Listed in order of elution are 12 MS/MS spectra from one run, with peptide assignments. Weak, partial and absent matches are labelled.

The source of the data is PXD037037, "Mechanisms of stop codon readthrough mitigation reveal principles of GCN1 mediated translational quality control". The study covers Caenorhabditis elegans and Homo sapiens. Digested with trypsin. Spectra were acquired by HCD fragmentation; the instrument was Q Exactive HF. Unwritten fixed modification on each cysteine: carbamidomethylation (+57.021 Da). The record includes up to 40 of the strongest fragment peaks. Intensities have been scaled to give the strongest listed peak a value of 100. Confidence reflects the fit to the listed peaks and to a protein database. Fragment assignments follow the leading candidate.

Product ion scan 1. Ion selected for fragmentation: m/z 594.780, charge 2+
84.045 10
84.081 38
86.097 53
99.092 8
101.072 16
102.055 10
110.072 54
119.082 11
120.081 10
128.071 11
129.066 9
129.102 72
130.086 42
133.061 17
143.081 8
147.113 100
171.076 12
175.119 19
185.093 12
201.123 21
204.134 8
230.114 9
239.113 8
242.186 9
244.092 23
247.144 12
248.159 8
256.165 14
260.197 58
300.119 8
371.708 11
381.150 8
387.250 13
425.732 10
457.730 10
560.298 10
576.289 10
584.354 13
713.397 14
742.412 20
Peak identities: none
Assignment: no reliable match

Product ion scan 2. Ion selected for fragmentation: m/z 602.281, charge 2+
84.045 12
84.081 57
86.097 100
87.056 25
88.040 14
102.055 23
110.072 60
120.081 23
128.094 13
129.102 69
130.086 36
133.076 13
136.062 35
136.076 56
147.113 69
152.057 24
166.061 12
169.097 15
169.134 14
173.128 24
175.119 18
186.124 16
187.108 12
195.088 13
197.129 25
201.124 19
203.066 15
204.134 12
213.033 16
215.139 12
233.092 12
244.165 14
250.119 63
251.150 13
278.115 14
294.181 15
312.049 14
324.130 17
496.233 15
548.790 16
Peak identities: none
Assignment: unidentified

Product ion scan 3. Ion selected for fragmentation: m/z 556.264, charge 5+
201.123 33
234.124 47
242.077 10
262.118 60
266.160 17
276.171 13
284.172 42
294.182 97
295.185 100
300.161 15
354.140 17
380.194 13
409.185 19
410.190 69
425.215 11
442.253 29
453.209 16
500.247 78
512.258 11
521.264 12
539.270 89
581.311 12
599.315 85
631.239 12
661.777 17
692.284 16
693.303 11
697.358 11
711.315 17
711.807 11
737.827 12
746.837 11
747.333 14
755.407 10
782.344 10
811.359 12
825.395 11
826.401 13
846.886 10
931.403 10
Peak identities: 284.17 [y2] | 500.25 [y4] | 599.32 [y5] | 300.16 [y5 2+] | 755.41 [y7] | 201.12 [b2] | 693.30 [b12 2+] | 846.89 [b15 2+] | 266.16 [y2-H2O] | 354.14 [TDH internal] | 380.19 [EIH internal] | 453.21 [TDHV internal]
Assignment: TVEIHTETEETDHVAAGDSGVVSEHK [strong, 90%]
Calculated monoisotopic mass: 2776.2788 Da
Residues whose order the peaks leave open: T1-V2, E3-D12, H13-A15, A16-S19, G20-V21, S23-E24, H25-K26

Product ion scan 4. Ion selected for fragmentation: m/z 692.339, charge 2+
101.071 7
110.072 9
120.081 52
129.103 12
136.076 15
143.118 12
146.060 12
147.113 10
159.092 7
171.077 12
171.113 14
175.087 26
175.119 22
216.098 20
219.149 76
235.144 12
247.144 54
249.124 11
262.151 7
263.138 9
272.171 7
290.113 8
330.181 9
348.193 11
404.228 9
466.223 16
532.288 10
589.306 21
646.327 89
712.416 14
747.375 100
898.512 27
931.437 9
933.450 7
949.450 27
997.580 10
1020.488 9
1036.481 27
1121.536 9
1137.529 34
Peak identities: none
Assignment: unknown

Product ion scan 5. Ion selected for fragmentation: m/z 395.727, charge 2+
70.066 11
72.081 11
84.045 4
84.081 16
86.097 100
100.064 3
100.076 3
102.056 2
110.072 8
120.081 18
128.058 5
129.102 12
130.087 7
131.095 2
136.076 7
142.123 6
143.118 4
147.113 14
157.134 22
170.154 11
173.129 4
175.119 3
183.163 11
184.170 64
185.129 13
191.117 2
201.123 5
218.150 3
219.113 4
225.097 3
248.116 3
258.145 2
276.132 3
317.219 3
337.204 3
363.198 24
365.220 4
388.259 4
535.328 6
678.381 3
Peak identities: none
Assignment: no peptide assigned

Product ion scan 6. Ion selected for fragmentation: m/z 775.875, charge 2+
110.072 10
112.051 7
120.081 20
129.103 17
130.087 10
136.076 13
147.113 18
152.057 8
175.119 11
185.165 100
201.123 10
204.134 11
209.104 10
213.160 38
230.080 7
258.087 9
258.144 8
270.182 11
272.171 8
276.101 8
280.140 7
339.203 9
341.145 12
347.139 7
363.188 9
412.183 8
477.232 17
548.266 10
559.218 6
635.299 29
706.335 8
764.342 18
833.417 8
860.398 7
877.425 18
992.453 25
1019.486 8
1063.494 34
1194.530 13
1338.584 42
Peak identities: 147.11 [y1] | 363.19 [y3] | 477.23 [y4] | 548.27 [y5] | 635.30 [y6] | 764.34 [y7] | 877.43 [y8] | 992.45 [y9] | 1063.49 [y10] | 1194.53 [y11] | 1338.58 [y13] | 213.16 [b2] | 270.18 [b3] | 129.10 [y1-H2O] | 130.09 [y1-NH3] | 258.14 [y2-H2O] | 860.40 [y8-NH3] | 339.20 [b4-H2O] | 185.17 [a2] | 276.10 [GSM internal] | 347.14 [GSMA internal]
Assignment: LVGSMADLESANSEK [very strong, 99%]
Calculated monoisotopic mass: 1549.7294 Da
Residues whose order the peaks leave open: L1-V2, S13-E14

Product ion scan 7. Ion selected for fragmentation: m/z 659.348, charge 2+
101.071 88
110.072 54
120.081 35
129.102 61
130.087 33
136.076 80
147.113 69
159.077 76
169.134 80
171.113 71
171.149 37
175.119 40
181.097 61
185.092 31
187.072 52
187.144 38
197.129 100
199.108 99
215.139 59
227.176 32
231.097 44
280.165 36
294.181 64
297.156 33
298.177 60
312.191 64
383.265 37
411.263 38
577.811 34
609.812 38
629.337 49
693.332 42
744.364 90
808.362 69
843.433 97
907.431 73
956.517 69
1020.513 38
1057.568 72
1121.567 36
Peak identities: none
Assignment: unassigned

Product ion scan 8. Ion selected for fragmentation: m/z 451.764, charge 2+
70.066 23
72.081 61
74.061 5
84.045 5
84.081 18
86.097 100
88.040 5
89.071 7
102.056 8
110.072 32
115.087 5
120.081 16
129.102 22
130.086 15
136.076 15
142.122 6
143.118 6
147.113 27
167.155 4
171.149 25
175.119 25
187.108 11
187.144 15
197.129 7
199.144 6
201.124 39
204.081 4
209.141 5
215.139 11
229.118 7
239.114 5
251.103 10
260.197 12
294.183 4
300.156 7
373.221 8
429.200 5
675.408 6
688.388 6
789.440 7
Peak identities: 147.11 [y1] | 260.20 [y2] | 688.39 [y6] | 789.44 [y7] | 215.14 [b2] | 129.10 [y1-H2O] | 130.09 [y1-NH3] | 197.13 [b2-H2O] | 187.14 [a2] | 300.16 [DAI internal] | 429.20 [LEDA internal] | 74.06 [imm. T] | 84.05 [imm. E-H2O] | 84.08 [imm. K-NH3] | 86.10 [imm. L/I] | 88.04 [imm. D] | 102.06 [imm. E]
Assignment: ITLEDAIK [weak, 40%]; else ITIEDAIK [weak, 40%]; else another sequence or form [very weak, 20%]

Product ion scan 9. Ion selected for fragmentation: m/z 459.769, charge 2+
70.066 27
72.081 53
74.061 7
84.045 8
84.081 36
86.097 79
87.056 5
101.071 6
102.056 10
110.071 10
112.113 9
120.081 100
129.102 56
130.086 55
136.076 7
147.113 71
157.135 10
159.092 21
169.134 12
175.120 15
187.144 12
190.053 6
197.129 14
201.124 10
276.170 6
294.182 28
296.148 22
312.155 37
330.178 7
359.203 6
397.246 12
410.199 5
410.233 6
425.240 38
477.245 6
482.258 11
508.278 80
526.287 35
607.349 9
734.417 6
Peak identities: 147.11 [y1] | 294.18 [y2] | 508.28 [y4] | 201.12 [b2] | 526.29 [b5] | 129.10 [y1-H2O] | 130.09 [y1-NH3] | 276.17 [y2-H2O] | 607.35 [b6-H2O] | 74.06 [a1] | 312.16 [PDV internal] | 425.24 [VLPD internal] | 70.07 [imm. P] | 72.08 [imm. V] | 84.08 [imm. K-NH3] | 86.10 [imm. L/I] | 120.08 [imm. F]
Assignment: TVLPDVFK [moderate, 75%]; else another sequence or form [very weak, 25%]

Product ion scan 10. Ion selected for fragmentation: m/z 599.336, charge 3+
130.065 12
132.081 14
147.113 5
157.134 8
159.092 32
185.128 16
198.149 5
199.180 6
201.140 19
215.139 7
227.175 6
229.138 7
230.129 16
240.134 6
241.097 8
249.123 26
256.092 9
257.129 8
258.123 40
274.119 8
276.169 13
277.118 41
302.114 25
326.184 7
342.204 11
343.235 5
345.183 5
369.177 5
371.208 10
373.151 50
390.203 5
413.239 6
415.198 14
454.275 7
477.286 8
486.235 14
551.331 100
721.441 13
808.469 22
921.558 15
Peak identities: none
Assignment: unknown

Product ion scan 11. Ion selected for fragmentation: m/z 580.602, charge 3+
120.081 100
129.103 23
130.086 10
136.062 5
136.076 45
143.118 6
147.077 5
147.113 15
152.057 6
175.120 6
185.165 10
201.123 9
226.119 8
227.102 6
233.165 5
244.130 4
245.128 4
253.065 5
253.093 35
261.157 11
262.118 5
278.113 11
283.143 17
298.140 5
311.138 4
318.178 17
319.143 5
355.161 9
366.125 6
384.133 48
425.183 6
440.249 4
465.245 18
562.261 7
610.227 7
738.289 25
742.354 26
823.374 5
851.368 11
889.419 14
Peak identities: none
Assignment: no peptide assigned

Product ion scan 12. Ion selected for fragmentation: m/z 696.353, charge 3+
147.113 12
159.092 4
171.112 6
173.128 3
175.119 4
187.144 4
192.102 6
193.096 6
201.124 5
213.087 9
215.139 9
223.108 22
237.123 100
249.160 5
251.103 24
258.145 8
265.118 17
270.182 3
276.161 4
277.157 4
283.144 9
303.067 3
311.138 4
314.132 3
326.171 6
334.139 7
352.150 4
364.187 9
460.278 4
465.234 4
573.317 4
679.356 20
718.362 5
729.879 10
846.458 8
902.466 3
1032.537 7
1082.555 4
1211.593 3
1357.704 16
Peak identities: none
Assignment: no confident match
Some peaks fit a peptide that may have been co-isolated: TYSYLTPDLWKEEALEK/3 at m/z 696.02, with 147.11 [y1] | 265.12 [b2] | 352.15 [b3] | 460.28 [y4] | 718.36 [y6] | 846.46 [y7] | 1032.54 [y8] | 1357.70 [y11]